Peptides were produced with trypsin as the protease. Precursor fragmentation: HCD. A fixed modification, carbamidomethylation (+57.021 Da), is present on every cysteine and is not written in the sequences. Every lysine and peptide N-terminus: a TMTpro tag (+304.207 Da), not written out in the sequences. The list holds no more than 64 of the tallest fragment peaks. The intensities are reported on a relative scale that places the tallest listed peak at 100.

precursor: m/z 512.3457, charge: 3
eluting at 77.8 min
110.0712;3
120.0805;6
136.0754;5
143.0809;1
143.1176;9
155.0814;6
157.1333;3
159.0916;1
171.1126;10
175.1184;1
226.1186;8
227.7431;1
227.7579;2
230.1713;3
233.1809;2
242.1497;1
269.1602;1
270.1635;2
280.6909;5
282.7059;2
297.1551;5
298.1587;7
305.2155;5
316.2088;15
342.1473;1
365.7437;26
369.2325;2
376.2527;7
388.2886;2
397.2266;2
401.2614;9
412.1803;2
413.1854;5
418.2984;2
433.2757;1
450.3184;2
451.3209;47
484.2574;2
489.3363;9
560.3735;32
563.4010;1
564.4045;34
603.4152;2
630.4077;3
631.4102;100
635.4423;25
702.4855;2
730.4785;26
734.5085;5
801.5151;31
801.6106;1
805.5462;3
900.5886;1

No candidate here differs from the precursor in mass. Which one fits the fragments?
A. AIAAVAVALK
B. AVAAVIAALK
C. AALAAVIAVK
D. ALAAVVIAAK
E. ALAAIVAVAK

A, that is, AIAAVAVALK. b and y ions matched to peaks: 13 for A, 6 for B, 6 for C, 7 for D and 5 for E.

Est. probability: 0.99
What each peak is: 451.32 (y_1), 564.40 (y_2), 282.71 (y_2(2+)), 635.44 (y_3), 734.51 (y_4), 805.55 (y_5), 376.25 (b_1), 489.34 (b_2), 560.37 (b_3), 631.41 (b_4), 730.48 (b_5), 801.52 (b_6), 900.59 (b_7), 603.42 (a_4), 702.49 (a_5), 143.08 (int(AA)), 143.12 (int(AV-CO)), 171.11 (int(AV)), 242.15 (int(AAV)), 305.22 (cleaved tag)